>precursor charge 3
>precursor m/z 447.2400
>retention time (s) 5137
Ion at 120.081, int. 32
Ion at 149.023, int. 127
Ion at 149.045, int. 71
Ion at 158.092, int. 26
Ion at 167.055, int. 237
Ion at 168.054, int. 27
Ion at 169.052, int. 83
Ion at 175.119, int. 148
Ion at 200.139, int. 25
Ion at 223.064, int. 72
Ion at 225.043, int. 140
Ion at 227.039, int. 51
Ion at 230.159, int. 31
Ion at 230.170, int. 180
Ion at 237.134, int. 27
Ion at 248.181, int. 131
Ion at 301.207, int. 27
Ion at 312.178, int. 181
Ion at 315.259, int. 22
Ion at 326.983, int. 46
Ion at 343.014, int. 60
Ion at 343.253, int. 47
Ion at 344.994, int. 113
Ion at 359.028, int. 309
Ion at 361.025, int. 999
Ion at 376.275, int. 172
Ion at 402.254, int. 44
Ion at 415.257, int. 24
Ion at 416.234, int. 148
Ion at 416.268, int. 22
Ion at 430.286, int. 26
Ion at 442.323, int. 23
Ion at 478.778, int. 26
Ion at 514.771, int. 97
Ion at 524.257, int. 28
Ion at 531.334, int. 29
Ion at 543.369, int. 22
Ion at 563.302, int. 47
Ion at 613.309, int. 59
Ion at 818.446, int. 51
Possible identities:
* (tmt)-ADFPRPDHR (prob. 0.99)
Chemical formula: C56[13C]4H91N18[15N]O16 | Monoisotopic mass: 1338.6996 Da | Mass error: -1.0 ppm | Intensity explained: 23% | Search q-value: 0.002
Identified fragments: 120.081 Imm-F, 158.092 y1-NH3, 175.119 y1, 230.170 tag ion, 301.207 b1, 312.178 y2, 416.234 b2, 514.771 b7^2+, 524.257 y4, 563.302 b3

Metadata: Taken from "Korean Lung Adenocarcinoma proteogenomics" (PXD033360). Sample organism: Homo sapiens. Sample details: material: lung tissue; clinical group: never-smoker lung adenocarcinoma without EGFR or ALK alteration; extract: tryptic peptides, high-pH reversed-phase fraction, global proteome; fraction: 8. The enzyme used for digestion was trypsin. Peptides were fragmented with HCD and the spectra were recorded on Q Exactive.